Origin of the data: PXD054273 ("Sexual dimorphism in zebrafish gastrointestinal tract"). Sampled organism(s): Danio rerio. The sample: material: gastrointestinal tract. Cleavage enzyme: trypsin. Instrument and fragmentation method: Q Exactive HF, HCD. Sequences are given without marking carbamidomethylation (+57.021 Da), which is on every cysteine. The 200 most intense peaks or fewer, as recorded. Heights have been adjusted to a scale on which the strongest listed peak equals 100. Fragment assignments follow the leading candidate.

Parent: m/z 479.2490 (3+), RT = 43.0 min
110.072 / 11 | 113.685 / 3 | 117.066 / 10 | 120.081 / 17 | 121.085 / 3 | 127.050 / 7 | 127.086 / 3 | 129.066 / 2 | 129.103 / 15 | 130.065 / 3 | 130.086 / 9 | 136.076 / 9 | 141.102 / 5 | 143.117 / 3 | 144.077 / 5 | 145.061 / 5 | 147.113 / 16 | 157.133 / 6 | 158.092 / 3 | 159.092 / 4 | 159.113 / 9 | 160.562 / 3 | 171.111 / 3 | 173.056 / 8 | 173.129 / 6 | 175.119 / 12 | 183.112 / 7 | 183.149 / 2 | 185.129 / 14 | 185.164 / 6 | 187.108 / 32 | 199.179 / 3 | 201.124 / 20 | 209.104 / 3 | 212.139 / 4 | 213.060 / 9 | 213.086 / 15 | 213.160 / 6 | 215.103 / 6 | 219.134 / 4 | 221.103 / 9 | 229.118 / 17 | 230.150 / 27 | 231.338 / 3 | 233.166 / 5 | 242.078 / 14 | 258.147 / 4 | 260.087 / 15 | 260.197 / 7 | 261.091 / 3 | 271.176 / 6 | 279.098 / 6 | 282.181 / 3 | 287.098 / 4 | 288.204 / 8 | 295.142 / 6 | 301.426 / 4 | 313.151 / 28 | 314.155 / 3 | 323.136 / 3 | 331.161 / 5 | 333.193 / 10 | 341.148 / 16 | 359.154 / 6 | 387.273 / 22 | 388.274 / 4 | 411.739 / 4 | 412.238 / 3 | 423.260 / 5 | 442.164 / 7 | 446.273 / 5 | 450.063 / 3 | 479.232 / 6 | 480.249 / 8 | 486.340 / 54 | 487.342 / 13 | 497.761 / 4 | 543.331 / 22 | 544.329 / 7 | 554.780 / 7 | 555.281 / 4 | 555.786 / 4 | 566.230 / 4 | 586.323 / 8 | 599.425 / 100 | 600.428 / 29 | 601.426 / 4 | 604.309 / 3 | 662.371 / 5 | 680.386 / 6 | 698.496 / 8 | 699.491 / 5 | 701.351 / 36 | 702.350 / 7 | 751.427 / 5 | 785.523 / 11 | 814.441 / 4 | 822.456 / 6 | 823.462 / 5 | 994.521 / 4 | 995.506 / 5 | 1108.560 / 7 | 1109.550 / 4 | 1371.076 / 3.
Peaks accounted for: Imm-H = 110.072, y1-H2O = 129.103, y1-NH3 = 130.086, y1 = 147.113, Imm-W = 159.092, a2 = 201.124, b2 = 229.118, y2 = 333.193, y7²⁺ = 411.739, y7²⁺+i = 412.238, y3 = 446.273, y9²⁺ = 497.761, y4 = 543.331, y10²⁺ = 554.780, y10²⁺+i = 555.281, y10²⁺+2i = 555.786, y11²⁺ = 604.309, y5 = 680.386, y6 = 751.427, y7 = 822.456, y7+i = 823.462, y9 = 994.521, y10 = 1108.560
Best hit: IDVNGDAAHPLWK (very high)
Elemental formula: C65H98N18O19
Precursor error: -0.3 ppm
Matched intensity: 20%
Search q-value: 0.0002
Protein match: Glutathione peroxidase (gpx4b, A0A8M1N743)
Neutral mass: 1434.725 Da
Order taken from the database: I1-D2, G5-D6